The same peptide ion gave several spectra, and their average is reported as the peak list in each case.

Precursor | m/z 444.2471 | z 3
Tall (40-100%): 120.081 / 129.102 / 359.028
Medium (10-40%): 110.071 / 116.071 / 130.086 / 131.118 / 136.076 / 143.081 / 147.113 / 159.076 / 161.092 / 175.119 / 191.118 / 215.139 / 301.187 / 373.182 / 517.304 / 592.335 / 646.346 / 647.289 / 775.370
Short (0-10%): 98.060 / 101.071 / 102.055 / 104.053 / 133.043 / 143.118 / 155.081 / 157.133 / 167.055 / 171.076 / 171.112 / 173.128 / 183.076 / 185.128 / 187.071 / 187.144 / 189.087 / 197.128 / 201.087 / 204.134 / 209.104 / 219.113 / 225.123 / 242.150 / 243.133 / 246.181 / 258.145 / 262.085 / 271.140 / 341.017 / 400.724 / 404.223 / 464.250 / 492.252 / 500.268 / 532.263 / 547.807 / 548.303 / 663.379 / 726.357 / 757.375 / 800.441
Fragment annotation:
y1 +K 147.11
y2 +G 204.13
y3 +P 301.19
y4 +Y 464.25
y6 +AK 663.38
y7 +H 800.44
y7++ 400.72
b2 +FA 219.11
y1-H2O 129.10
y1-NH3 130.09
y10-NH3++ 548.30
a2 191.12
internal-PG 155.08
internal-AI-CO 157.13
internal-AI 185.13
internal-HA 209.10
internal-AQA 271.14
internal-HAKY 500.27
imm(Q) 101.07
imm(H) 110.07
imm(F) 120.08
imm(Y) 136.08
Putative IDs:
1) FAQAIHAKYPGK 0.99
Chemical formula: C63H95N17O15 | Bonds covered: 7 of 11 | Protein match: Isocitrate lyase (aceA, P0A9G6) | Protein positions: 301-312 | Order not shown by the fragments: F1-A2, Q3-I5, A7-K8

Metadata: The analysed material came from Escherichia coli. Note that fragmentation was by HCD.